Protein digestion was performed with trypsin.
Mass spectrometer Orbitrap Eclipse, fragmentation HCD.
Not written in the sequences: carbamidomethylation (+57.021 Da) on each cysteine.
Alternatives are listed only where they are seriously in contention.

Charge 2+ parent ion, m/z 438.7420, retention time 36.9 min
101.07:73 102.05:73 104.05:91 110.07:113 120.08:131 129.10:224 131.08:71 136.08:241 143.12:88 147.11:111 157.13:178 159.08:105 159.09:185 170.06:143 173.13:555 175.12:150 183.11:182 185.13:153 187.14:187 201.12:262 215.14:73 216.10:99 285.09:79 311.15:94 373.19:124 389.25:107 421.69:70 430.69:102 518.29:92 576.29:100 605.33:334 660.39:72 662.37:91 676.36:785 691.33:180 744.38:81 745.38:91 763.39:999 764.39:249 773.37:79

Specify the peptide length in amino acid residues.
Number of residues: 8.

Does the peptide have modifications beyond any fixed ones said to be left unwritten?
Nope.

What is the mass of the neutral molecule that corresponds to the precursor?
A neutral mass of 875.469 Da follows from (m/z − 1.00728) × 2.

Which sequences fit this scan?
LSASETLR [firm, 99%]

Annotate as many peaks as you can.
m/z 102.05: imm E
m/z 131.08: int(SA-CO)
m/z 159.08: int(SA)
m/z 173.13: a2
m/z 175.12: y1
m/z 183.11: b2-H2O
m/z 187.14: int(TL-CO)
m/z 201.12: b2
m/z 215.14: int(TL)
m/z 373.19: y7-H2O++
m/z 389.25: y3
m/z 518.29: y4
m/z 605.33: y5
m/z 676.36: y6
m/z 745.38: y7-H2O
m/z 763.39: y7

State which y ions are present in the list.
y1, y3, y4, y5, y6 and y7.